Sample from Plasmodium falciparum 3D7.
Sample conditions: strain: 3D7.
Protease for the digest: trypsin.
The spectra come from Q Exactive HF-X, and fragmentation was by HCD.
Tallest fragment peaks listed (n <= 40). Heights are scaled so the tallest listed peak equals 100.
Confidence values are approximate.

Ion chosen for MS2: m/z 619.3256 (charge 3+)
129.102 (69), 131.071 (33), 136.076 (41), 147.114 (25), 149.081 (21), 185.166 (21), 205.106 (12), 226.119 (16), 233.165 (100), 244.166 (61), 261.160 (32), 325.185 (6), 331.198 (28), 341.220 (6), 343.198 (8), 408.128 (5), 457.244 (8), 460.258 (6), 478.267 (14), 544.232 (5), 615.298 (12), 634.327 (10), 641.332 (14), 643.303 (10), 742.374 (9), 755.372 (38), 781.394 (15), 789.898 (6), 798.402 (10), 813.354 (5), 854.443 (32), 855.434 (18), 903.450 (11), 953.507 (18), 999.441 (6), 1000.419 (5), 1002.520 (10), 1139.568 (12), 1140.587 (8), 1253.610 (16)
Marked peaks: y1 at 147.114, y2 at 244.166, y3 at 331.198, y4 at 478.267, y5 at 641.332, y6 at 755.372, y7 at 854.443, y8 at 953.507, y10 at 1139.568, y11 at 1253.610, y14^2 at 798.402, b2 at 261.160, b8 at 903.450, b9 at 1002.520, b15^2 at 855.434, y1-H2O at 129.102, y4-H2O at 460.258, y14-NH3^2 at 789.898, b4-H2O at 457.244, a2 at 233.165, internal VDK at 343.198, immonium Y at 136.076
Top hit: FLVDKNGEVVNYFSPK
Est. probability: 0.99
Chemical formula: C87H130N20O25
Error: +1.8 ppm
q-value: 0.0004
From protein: Glutathione peroxidase (PF3D7_1212000, Q8I5T2)
Taxon: Plasmodium falciparum
Order not fixed by the main ion series: F1-L2, V3-K5, G7-E8